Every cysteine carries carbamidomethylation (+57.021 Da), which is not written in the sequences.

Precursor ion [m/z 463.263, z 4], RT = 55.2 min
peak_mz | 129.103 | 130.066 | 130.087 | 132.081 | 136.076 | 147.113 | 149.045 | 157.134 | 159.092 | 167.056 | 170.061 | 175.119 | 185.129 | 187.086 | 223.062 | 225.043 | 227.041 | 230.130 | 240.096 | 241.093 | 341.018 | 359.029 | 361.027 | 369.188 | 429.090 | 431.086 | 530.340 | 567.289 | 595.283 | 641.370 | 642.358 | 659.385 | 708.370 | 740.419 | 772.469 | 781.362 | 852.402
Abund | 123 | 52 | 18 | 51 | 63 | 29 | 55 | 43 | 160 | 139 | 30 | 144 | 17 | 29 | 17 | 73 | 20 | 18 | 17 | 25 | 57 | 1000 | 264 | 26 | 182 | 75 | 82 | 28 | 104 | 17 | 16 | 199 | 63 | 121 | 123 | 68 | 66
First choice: IAWPRDPEIIEQVKR
Estimated confidence: 90%
Formula: C84H136N24O23
Calculated monoisotopic mass: 1849.0210 Da
Intensity explained: 31%
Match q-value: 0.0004
Measured neutral mass: 1849.023 Da
Peak identities: 175.119 = y1, 530.340 = y4, 659.385 = y5, 772.469 = y6, 740.419 = y12(2+), 185.129 = b2, 641.370 = y5-H2O, 642.358 = y5-NH3, 157.134 = a2, 369.188 = internal PRD, 595.283 = internal PRDPE, 708.370 = internal PRDPEI, 159.092 = Imm-W

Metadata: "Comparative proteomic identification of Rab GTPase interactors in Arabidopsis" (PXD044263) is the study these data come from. The sample was obtained from Arabidopsis thaliana. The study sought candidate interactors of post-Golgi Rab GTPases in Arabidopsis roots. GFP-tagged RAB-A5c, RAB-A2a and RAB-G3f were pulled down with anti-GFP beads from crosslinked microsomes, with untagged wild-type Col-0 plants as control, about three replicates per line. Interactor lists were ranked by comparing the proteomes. The sample: strain: Col-0; material: roots; treatment: naphthyl acetic acid; dose: 5 µM; time: 3 days after treatment (17 days growth); medium: 0.3x Murashige and Skoog, 1% sucrose, liquid; extract: anti-GFP co-immunoprecipitation of crosslinked microsomes. Proteolysis was carried out with trypsin. Spectrometer: Q Exactive.